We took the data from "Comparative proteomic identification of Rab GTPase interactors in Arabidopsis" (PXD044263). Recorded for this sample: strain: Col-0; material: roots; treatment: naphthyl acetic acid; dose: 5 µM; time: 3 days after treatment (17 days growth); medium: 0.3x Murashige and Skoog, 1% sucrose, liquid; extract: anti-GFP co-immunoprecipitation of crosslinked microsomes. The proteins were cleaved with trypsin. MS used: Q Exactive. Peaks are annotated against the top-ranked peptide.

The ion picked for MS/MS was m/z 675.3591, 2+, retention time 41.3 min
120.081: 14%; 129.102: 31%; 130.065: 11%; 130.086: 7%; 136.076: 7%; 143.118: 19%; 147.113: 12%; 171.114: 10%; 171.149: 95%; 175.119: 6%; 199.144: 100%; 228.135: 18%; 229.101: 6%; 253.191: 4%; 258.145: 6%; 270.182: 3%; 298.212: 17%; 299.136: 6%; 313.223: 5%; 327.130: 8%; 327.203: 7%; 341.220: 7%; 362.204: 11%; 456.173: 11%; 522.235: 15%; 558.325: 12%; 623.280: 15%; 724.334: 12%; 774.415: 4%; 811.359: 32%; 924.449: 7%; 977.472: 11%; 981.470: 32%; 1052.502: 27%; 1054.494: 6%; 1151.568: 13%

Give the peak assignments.
147.11	y1
362.20	y3
522.24	y4
623.28	y5
724.33	y6
811.36	y7
924.45	y8
981.47	y9
1052.50	y10
1151.57	y11
199.14	b2
298.21	b3
129.10	y1-H2O
130.09	y1-NH3
258.15	y2-NH3
171.15	a2
143.12	int VA-CO
171.11	int VA
228.14	int VAG
270.18	int VVA
327.20	int VVAG
341.22	int VAGL

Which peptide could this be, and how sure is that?
VVVAGLSTTC[Carbamidomethyl]SQK - 99%

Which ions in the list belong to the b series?
b2 and b3.

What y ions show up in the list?
y1, y3, y4, y5, y6, y7, y8, y9, y10 and y11.

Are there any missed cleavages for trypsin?
No site was missed.